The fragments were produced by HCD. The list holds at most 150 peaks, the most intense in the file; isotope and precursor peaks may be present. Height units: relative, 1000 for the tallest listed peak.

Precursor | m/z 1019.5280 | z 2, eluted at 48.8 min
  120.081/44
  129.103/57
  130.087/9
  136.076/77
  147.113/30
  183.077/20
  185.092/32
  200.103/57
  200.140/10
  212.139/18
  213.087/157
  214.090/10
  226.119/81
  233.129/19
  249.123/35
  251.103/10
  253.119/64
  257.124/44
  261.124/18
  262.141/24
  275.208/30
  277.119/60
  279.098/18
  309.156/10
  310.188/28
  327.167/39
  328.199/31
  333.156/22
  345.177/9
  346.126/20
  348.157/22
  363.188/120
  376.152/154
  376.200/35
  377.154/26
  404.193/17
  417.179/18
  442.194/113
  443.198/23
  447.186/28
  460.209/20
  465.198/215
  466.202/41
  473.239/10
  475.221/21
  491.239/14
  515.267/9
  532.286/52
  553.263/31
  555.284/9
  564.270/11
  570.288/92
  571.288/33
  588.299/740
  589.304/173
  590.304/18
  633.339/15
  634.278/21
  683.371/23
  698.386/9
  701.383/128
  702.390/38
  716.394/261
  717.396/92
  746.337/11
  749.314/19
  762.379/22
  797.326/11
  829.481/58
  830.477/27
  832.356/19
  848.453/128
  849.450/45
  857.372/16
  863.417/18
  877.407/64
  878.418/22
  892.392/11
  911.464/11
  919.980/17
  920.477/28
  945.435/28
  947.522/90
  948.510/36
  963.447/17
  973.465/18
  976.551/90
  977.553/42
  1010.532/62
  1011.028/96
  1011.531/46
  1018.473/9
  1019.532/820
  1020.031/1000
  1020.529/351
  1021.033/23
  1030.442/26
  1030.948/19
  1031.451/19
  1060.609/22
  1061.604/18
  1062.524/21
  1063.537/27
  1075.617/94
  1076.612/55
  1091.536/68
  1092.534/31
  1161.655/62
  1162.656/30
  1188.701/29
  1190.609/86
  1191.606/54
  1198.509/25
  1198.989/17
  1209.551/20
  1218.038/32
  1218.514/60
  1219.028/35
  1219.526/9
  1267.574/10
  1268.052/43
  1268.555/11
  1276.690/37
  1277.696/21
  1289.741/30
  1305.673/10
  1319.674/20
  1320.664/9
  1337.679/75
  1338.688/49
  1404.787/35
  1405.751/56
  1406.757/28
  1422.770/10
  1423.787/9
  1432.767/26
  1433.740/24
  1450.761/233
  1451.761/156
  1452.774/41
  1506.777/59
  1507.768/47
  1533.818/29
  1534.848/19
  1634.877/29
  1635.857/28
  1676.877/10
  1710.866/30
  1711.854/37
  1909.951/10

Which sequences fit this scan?
KAQGFTEDTIVFLPQTDK
Posterior probability: 99%

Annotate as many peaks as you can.
imm. F = 120.08; y1-H2O = 129.10; y1-NH3 = 130.09; y1 = 147.11; int AQ = 200.10; b2 = 200.14; int PQ = 226.12; int FT = 249.12; int AQG = 257.12; y2 = 262.14; int PQT-H2O = 309.16; b3-H2O = 310.19; int PQT = 327.17; b3 = 328.20; int QGF = 333.16; y3-H2O = 345.18; int TED = 346.13; y3 = 363.19; int AQGF = 404.19; int PQTD = 442.19; int PQTD+i = 443.20; y4-H2O = 473.24; b5-NH3 = 515.27; b5 = 532.29; y5-H2O = 570.29; y5-H2O+i = 571.29; y5 = 588.30; y5+i = 589.30; y5+2i = 590.30; b6 = 633.34; y6-H2O = 683.37; y6 = 701.38; y6+i = 702.39; b7 = 762.38; y7 = 848.45; y7+i = 849.45; b8 = 877.41; y8 = 947.52; precursor-H2O²⁺ = 1010.53; precursor-NH3²⁺ = 1011.03; precursor-NH3²⁺+i = 1011.53; precursor²⁺ = 1019.53; precursor²⁺+i = 1020.03; precursor²⁺+2i = 1020.53; precursor²⁺+3i = 1021.03; y9 = 1060.61; y9+i = 1061.60; b10 = 1091.54; b10+i = 1092.53; y10 = 1161.66; y10+i = 1162.66; b11 = 1190.61; b11+i = 1191.61; y11 = 1276.69; y11+i = 1277.70; b12-H2O = 1319.67; b12 = 1337.68; b12+i = 1338.69; a13 = 1422.77; b13-NH3 = 1433.74; b13 = 1450.76; b13+i = 1451.76; b13+2i = 1452.77; y13 = 1506.78; y13+i = 1507.77; y15 = 1710.87; y15+i = 1711.85; y17 = 1909.95

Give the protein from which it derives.
Prostaglandin-H2 D-isomerase (PTGDS, P41222), residues 168 to 185.

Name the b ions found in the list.
b2, b3, b5, b6, b7, b8, b10, b11, b12 and b13.

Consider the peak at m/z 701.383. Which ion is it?
The ion y6 gives the peak at m/z 701.383; it corresponds to the last 6 residues (LPQTDK), charge 1+.